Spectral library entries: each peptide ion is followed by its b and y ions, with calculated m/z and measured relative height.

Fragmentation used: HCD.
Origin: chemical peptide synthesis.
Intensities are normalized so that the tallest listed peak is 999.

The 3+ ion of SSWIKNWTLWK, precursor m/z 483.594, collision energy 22
147.113 / 30 [y1]
175.071 / 230 [b2]
274.166 / 10 [y4++]
333.192 / 40 [y2]
361.151 / 30 [b3]
367.205 / 20 [y5++]
446.276 / 90 [y3]
474.235 / 20 [b4]
488.274 / 120 [y7++]
544.816 / 330 [y8++]
547.324 / 80 [y4]
637.856 / 999 [y9++]
681.372 / 150 [y10++]
716.373 / 20 [b6]
733.403 / 20 [y5]
847.446 / 40 [y6]
975.541 / 30 [y7]

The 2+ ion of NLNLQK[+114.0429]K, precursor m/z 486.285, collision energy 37
147.113 / 170 [y1]
228.134 / 569 [b2]
342.177 / 450 [b3]
389.251 / 969 [y2]
455.261 / 80 [b4]
517.309 / 310 [y3]
630.393 / 609 [y4]
744.436 / 999 [y5]
857.520 / 80 [y6]

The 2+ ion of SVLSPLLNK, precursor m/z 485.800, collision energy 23
187.108 / 460 [b2]
261.156 / 40 [y2]
292.692 / 80 [y5++]
300.192 / 120 [b3]
374.240 / 20 [y3]
387.224 / 60 [b4]
392.750 / 80 [y7++]
584.377 / 330 [y5]
671.409 / 450 [y6]
784.493 / 999 [y7]

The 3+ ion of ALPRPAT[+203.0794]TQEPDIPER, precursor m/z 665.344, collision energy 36
175.119 / 290 [y1]
185.128 / 30 [b2]
363.693 / 80 [y6++]
401.214 / 200 [y3]
438.282 / 80 [b4]
514.298 / 999 [y4]
629.325 / 20 [y5]
726.378 / 380 [y6]
855.421 / 30 [y7]
905.453 / 40 [y14++]
983.479 / 30 [y8]
1084.527 / 30 [y9]

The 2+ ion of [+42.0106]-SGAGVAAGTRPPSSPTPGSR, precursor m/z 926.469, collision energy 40
175.119 / 240 [y1]
187.071 / 90 [b2]
258.108 / 450 [b3]
262.151 / 20 [y2]
315.130 / 999 [b4]
319.172 / 10 [y3]
414.198 / 460 [b5]
416.225 / 240 [y4]
485.235 / 220 [b6]
491.751 / 150 [y10++]
517.273 / 20 [y5]
556.273 / 40 [b7]
569.802 / 30 [y11++]
613.294 / 10 [b8]
614.326 / 120 [y6]
620.326 / 10 [y12++]
648.836 / 30 [y13++]
684.355 / 40 [y14++]
701.358 / 60 [y7]
719.873 / 20 [y15++]
788.390 / 30 [y8]
797.918 / 20 [y17++]
833.437 / 10 [y18++]
861.948 / 20 [y19++]
870.443 / 230 [b10]
885.442 / 90 [y9]
982.495 / 559 [y10]
1151.580 / 40 [b13]
1238.612 / 60 [b14]
1239.644 / 20 [y12]
1335.665 / 10 [b15]
1436.713 / 60 [b16]
1677.819 / 10 [b19]

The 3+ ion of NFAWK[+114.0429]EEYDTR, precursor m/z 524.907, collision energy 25
175.119 / 170 [y1]
262.119 / 410 [b2]
276.167 / 599 [y2]
277.632 / 70 [y4++]
333.156 / 290 [b3]
381.190 / 20 [b5++]
391.194 / 280 [y3]
510.233 / 70 [b7++]
519.235 / 190 [b4]
527.744 / 440 [y7++]
554.257 / 539 [y4]
620.783 / 819 [y8++]
656.302 / 999 [y9++]
683.299 / 340 [y5]
729.836 / 210 [y10++]
812.342 / 460 [y6]
1019.458 / 20 [b7]
1054.480 / 140 [y7]

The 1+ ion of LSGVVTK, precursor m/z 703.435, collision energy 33
147.113 / 282 [y1]
201.123 / 243 [b2]
248.160 / 909 [y2]
258.145 / 333 [b3]
347.229 / 871 [y3]
357.213 / 999 [b4]
446.297 / 77 [y4]
456.282 / 295 [b5]
503.319 / 282 [y5]
557.329 / 102 [b6]
590.351 / 218 [y6]

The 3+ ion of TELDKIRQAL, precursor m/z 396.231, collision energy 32
132.102 / 300 [y1]
203.139 / 80 [y2]
231.098 / 400 [b2]
331.198 / 20 [y3]
344.182 / 10 [b3]
364.742 / 370 [y6++]
422.256 / 410 [y7++]
428.748 / 50 [b7++]
459.209 / 10 [b4]
478.798 / 310 [y8++]
487.299 / 809 [y4]
492.777 / 40 [b8++]
528.296 / 20 [b9++]
543.319 / 120 [y9++]
600.383 / 999 [y5]
728.478 / 629 [y6]
843.505 / 849 [y7]
956.589 / 30 [y8]